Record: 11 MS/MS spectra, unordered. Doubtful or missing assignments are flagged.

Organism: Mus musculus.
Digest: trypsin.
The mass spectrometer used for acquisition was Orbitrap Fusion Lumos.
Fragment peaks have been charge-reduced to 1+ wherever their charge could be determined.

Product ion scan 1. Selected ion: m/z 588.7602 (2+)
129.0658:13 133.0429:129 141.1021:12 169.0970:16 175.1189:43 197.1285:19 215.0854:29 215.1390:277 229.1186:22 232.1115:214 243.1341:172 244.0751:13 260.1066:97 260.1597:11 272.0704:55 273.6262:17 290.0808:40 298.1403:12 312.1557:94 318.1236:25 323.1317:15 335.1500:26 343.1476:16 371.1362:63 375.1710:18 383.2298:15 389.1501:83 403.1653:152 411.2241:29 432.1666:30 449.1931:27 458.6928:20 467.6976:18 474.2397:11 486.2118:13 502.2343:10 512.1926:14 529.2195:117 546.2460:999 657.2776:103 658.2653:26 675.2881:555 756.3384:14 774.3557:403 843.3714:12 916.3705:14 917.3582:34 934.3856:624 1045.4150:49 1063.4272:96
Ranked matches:
1) LEC(cam)VEPNC(cam)R 0.99
Mass error: -0.4 ppm; Cleavages seen: 8 of 8
Peak annotations: y1 175.1189 | y2 335.1500 | y3 449.1931 | y4 546.2460 | y4^2 273.6262 | y5 675.2881 | y6 774.3557 | y7 934.3856 | y7^2 467.6976 | y8 1063.4272 | b2 243.1341 | b3 403.1653 | b4 502.2343 | y2-NH3 318.1236 | y3-NH3 432.1666 | y4-NH3 529.2195 | y5-H2O 657.2776 | y5-NH3 658.2653 | y7-H2O 916.3705 | y7-NH3 917.3582 | y7-H2O^2 458.6928 | y8-H2O 1045.4150 | a2 215.1390 | a3 375.1710 | a4 474.2397 | internal VE 229.1186 | internal C(cam)V-CO 232.1115 | internal C(cam)V 260.1066 | internal EC(cam)-H2O 272.0704 | internal EC(cam) 290.0808 | internal EC(cam)V-H2O 371.1362 | internal EC(cam)V 389.1501 | Imm-C(cam) 133.0429

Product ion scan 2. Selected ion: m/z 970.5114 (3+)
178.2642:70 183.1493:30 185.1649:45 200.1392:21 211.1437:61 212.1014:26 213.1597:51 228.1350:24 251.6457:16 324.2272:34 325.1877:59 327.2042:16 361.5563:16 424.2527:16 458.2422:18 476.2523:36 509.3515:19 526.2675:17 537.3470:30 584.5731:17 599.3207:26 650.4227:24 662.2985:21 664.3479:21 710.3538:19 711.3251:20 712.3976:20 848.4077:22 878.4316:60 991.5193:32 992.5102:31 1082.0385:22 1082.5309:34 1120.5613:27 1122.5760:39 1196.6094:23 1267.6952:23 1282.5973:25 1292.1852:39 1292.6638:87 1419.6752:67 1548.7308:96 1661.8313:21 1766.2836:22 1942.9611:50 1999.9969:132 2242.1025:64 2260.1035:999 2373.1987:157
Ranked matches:
1) VLNPLLPYGPALIEHC(cam)LIESGFSGNAK 0.99
Mass error: -1.1 ppm; Cleavages seen: 13 of 26
Peak annotations: y5 476.2523 | y11 1122.5760 | y12 1282.5973 | y13 1419.6752 | y14 1548.7308 | y18 1942.9611 | y19 1999.9969 | y20^2 1082.0385 | y21 2260.1035 | y22 2373.1987 | y24^2 1292.1852 | b2 213.1597 | b3 327.2042 | b4 424.2527 | b5 537.3470 | b6 650.4227 | y2-H2O 200.1392 | y5-H2O 458.2422 | y21-H2O 2242.1025 | a2 185.1649 | internal PL-CO 183.1493 | internal PL 211.1437 | internal NP 212.1014 | internal LN 228.1350 | internal PLL 324.2272 | internal LNP 325.1877 | internal PYGPAL 599.3207 | y20^2 iso1 1082.5309

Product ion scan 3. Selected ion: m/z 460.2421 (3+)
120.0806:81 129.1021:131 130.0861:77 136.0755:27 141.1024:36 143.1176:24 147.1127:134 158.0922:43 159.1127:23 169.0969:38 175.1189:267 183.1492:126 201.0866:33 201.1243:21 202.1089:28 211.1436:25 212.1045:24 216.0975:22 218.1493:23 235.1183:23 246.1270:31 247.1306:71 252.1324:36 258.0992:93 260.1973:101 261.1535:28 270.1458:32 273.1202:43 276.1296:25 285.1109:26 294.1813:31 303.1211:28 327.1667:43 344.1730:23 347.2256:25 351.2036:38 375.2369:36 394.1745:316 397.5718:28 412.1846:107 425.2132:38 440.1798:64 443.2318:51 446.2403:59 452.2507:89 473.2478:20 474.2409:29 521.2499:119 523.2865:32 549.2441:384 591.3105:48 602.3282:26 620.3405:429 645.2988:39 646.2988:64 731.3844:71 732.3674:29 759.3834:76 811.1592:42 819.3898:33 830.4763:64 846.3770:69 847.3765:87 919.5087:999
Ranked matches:
1) HHHHPLPATGFK 0.99
Mass error: -0.7 ppm; Cleavages seen: 9 of 11
Peak annotations: y1 147.1127 | y2 294.1813 | y3 351.2036 | y4 452.2507 | y5 523.2865 | y6 620.3405 | y8 830.4763 | b3 412.1846 | b4 549.2441 | b5 646.2988 | b6 759.3834 | y1-H2O 129.1021 | y1-NH3 130.0861 | y6-H2O 602.3282 | b3-H2O 394.1745 | a2 247.1306 | a4 521.2499 | a6 731.3844 | internal PAT-H2O 252.1324 | internal PAT 270.1458 | internal PATG 327.1667 | Imm-F 120.0806

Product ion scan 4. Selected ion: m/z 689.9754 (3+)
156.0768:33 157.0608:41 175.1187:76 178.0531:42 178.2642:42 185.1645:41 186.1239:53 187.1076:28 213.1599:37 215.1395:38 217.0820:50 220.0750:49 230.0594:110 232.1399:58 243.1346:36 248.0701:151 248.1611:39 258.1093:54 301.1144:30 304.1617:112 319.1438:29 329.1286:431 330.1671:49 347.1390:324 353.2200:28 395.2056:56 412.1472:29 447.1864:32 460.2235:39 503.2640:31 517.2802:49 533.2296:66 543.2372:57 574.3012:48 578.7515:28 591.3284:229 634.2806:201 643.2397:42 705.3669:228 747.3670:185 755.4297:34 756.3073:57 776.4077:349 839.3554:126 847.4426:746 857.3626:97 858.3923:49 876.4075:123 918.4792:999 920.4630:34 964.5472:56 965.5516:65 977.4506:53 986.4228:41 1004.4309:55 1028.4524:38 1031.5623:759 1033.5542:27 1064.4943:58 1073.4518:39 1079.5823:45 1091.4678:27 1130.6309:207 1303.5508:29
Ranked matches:
1) SESHSDLTFSTELTNDER 0.99
Mass error: +0.7 ppm; Cleavages seen: 12 of 17
Peak annotations: y1 175.1187 | y2 304.1617 | y4 533.2296 | y5 634.2806 | y6 747.3670 | y7 876.4075 | y8 977.4506 | y9 1064.4943 | b2 217.0820 | b6 643.2397 | b7 756.3073 | b8 857.3626 | b9 1004.4309 | b10 1091.4678 | y4-H2O^2 258.1093 | y7-H2O 858.3923 | b8-H2O 839.3554 | b9-H2O 986.4228 | b10-H2O 1073.4518 | b12-H2O 1303.5508 | internal DLT 330.1671

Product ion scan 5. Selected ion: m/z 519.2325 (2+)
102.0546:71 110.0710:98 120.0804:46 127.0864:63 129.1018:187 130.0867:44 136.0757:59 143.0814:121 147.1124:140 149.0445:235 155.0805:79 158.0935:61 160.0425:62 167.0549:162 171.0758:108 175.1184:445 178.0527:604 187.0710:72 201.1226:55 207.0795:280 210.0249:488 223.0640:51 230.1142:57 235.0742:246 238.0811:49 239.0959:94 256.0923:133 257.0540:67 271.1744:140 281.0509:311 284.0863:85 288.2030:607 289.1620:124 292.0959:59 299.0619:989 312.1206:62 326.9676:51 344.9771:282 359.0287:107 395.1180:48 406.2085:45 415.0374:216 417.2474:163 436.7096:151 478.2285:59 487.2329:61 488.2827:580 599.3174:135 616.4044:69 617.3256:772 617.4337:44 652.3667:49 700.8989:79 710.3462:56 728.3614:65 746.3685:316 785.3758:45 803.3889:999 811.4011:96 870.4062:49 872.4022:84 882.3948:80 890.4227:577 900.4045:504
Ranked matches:
1) M(ox)SGEEAEIR 0.99
Mass error: +0.9 ppm; Cleavages seen: 8 of 8
Peak annotations: y1 175.1184 | y2 288.2030 | y3 417.2474 | y4 488.2827 | y5 617.3256 | y6 746.3685 | y7 803.3889 | y8 890.4227 | b2 235.0742 | b3 292.0959 | y1-NH3 158.0935 | y2-NH3 271.1744 | y5-H2O 599.3174 | y6-H2O 728.3614 | y7-H2O 785.3758 | y8-H2O^2 436.7096 | b2-CH4SO 171.0758 | a2 207.0795 | p-CH4SO^2 487.2329 | internal GE 187.0710 | Imm-E 102.0546

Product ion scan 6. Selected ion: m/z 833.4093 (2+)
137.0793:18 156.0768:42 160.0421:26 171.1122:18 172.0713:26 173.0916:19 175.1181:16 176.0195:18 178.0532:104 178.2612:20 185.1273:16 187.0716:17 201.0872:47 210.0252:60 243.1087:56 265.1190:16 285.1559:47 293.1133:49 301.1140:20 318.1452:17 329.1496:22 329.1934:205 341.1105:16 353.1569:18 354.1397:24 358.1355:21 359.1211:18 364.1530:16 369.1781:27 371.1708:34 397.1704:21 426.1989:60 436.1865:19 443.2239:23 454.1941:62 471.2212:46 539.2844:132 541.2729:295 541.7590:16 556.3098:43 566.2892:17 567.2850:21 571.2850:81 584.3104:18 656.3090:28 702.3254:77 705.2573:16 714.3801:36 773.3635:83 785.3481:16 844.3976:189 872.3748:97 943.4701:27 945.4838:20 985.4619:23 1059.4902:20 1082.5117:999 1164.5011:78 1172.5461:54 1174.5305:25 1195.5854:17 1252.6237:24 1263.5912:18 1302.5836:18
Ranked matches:
1) LGENGLPISEDPDGPR 0.99
Mass error: +2.1 ppm; Cleavages seen: 11 of 15
Peak annotations: y1 175.1181 | y3 329.1934 | y5 541.2729 | y6 656.3090 | y7 785.3481 | y8 872.3748 | y9 985.4619 | y10 1082.5117 | y10^2 541.7590 | y11 1195.5854 | y12 1252.6237 | b2 171.1122 | b5 471.2212 | b6 584.3104 | b4-NH3 397.1704 | b5-NH3 454.1941 | b6-H2O 566.2892 | b6-NH3 567.2850 | a5 443.2239 | a6 556.3098 | internal NG 172.0713 | internal GE 187.0716 | internal NGL 285.1559 | internal GEN 301.1140 | internal GENG 358.1355

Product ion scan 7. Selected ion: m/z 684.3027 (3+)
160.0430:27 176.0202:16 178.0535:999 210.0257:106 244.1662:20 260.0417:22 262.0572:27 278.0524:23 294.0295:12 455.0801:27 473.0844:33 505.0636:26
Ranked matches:
1) QAQLNQAEFEDQEDETR 0.60
Peak annotations: no assignments

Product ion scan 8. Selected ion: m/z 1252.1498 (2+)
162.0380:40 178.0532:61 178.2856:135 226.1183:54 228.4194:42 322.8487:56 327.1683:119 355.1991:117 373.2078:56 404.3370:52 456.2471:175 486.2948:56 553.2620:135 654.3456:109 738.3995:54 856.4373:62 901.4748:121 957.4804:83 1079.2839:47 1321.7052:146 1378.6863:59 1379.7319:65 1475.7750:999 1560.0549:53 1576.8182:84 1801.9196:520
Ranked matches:
1) SLTALSEPQTPGPPGLTTTPTPPDK 0.90
Mass error: -0.1 ppm; Cleavages seen: 10 of 24
Peak annotations: y4 456.2471 | y6 654.3456 | y8 856.4373 | y9 957.4804 | y13 1321.7052 | y15 1475.7750 | y15^2 738.3995 | y16 1576.8182 | y18 1801.9196 | y18^2 901.4748 | b4 373.2078 | b5 486.2948 | b4-H2O 355.1991 | internal PQ 226.1183 | internal PQT 327.1683

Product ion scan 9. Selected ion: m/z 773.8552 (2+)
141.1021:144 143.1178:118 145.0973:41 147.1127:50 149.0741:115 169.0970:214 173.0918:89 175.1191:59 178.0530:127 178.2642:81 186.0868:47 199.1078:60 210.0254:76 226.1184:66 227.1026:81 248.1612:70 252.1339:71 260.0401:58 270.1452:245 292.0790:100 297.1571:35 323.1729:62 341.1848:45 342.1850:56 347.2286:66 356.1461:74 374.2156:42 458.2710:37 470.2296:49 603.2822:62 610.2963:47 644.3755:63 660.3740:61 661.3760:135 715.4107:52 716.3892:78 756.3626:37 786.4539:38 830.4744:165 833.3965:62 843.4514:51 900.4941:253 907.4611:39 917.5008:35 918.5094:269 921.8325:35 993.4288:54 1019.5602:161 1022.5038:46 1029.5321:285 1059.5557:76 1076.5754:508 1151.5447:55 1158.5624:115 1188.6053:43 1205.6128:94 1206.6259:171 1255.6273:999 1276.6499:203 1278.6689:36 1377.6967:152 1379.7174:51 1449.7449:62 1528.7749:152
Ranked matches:
1) MC(cam)PEEGGAAGLGELR 0.99
Mass error: +2.8 ppm; Cleavages seen: 7 of 14
Peak annotations: y1 175.1191 | y6 644.3755 | y7 715.4107 | y8 786.4539 | y10 900.4941 | y11 1029.5321 | y13 1255.6273 | b2 292.0790 | internal GGA 186.0868 | internal PEE 356.1461

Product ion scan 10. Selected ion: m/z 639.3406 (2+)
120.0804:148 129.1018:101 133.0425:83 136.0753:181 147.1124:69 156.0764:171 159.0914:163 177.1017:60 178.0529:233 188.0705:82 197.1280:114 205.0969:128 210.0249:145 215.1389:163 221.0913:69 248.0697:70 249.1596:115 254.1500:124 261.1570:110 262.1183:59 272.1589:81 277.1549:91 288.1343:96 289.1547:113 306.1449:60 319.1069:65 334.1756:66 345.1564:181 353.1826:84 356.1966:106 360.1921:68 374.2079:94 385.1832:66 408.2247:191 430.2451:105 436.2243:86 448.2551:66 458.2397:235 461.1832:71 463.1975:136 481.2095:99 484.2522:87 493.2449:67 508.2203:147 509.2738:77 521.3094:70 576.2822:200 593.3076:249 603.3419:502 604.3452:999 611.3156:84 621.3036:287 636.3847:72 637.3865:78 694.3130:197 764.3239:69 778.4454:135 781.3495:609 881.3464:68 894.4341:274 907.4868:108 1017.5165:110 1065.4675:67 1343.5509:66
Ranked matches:
1) ELQESGLIFNK 0.90
Mass error: +0.3 ppm; Cleavages seen: 6 of 10
Peak annotations: y1 147.1124 | y2 261.1570 | y3 408.2247 | y4 521.3094 | y7 778.4454 | y8 907.4868 | b9 1017.5165 | y1-H2O 129.1018 | y9-H2O^2 509.2738 | b3-H2O 353.1826 | a2 215.1389 | Imm-F 120.0804

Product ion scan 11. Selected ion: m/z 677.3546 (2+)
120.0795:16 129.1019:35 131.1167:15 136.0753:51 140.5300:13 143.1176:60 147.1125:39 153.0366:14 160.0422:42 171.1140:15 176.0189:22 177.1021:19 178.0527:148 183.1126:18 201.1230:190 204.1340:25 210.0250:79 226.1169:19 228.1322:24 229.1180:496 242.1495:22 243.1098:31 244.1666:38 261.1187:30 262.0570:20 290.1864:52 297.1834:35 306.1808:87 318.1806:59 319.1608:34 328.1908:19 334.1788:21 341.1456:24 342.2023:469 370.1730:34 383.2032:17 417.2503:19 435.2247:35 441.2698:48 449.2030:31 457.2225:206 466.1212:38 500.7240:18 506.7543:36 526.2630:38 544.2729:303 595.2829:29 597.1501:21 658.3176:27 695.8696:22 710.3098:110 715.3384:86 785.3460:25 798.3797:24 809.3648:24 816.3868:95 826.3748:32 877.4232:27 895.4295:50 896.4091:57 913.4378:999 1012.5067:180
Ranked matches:
1) DLIVPTGNPQDGK 0.99
Mass error: +0.8 ppm; Cleavages seen: 10 of 12
Peak annotations: y1 147.1125 | y2 204.1340 | y3 319.1608 | y5 544.2729 | y6 658.3176 | y7 715.3384 | y8 816.3868 | y9 913.4378 | y9^2 457.2225 | y10 1012.5067 | y10^2 506.7543 | b2 229.1180 | b3 342.2023 | b4 441.2698 | y1-H2O 129.1019 | y5-H2O 526.2630 | y8-H2O 798.3797 | y9-H2O 895.4295 | y9-NH3 896.4091 | a2 201.1230 | internal PQ 226.1169 | internal PQD 341.1456 | internal PTGN 370.1730 | internal PTGNPQ 595.2829